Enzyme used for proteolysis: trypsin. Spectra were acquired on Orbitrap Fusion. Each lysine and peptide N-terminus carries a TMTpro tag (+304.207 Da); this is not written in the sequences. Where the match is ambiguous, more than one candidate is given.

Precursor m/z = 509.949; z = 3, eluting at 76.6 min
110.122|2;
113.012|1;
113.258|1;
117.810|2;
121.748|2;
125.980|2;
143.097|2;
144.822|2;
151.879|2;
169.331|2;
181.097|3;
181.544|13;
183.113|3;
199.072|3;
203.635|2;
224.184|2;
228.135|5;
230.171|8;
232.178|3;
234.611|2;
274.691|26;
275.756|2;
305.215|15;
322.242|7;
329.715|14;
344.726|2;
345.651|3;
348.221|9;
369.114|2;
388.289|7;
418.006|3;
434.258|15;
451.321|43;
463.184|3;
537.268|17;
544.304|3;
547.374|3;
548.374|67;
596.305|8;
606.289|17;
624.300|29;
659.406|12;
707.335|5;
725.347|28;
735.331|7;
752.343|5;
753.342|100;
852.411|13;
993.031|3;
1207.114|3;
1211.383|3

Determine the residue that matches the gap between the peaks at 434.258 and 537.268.
Observed 103.010, residue mass 103.009, matched to cysteine (C).

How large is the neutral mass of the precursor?
1526.825 Da, where the mass equals 3 times (m/z − 1.00728).

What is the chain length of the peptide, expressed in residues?
8 residues long.

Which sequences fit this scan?
ECSEVQPK
Reliability: near certain, 99%
Other possibilities: none in contention

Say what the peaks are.
* 228.135 = internal VQ
* 274.691 = y2++
* 305.215 = intact tag
* 434.258 = b1
* 451.321 = y1
* 537.268 = b2
* 548.374 = y2
* 596.305 = a3
* 606.289 = b3-H2O
* 624.300 = b3
* 659.406 = y3-NH3
* 725.347 = a4
* 735.331 = b4-H2O
* 753.342 = b4
* 852.411 = b5

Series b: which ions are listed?
b1, b2, b3, b4 and b5.

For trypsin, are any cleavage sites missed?
No missed sites.

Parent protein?
NADH dehydrogenase [ubiquinone] 1 alpha subcomplex subunit 2 (Ndufa2, Q9CQ75), residues 57 to 64.

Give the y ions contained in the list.
y1 and y2.